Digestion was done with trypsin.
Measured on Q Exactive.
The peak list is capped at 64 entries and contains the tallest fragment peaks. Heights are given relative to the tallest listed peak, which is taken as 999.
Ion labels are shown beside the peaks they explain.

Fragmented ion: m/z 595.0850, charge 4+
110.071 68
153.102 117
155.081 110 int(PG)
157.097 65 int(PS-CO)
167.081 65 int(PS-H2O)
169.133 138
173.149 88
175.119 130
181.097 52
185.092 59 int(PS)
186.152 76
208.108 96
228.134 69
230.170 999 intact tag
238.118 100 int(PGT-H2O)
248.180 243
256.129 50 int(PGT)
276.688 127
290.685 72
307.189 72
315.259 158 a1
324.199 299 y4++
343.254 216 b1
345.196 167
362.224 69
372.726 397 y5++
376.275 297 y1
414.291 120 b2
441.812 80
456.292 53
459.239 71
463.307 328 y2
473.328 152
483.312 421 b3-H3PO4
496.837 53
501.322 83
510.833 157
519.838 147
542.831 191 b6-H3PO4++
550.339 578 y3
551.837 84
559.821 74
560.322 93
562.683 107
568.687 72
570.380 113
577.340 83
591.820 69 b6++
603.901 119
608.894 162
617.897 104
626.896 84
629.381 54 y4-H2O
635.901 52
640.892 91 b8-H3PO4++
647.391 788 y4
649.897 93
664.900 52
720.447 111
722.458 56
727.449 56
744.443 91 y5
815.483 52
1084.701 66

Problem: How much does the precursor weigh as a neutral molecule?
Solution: 2376.311 Da [(m/z − 1.00728) × 4].

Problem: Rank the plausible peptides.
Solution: [+229.1629]-LAS[+79.9663]PM[+15.9949]K[+229.1629]PVPGTPPSSK[+229.1629] (prob. 0.95) or [+229.1629]-LASPM[+15.9949]K[+229.1629]PVPGT[+79.9663]PPSSK[+229.1629] (prob. 0.05)
The site of the modification is ambiguous.

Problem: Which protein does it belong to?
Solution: Mediator of RNA polymerase II transcription subunit 1 (MED1, Q15648), residues 1205 to 1220.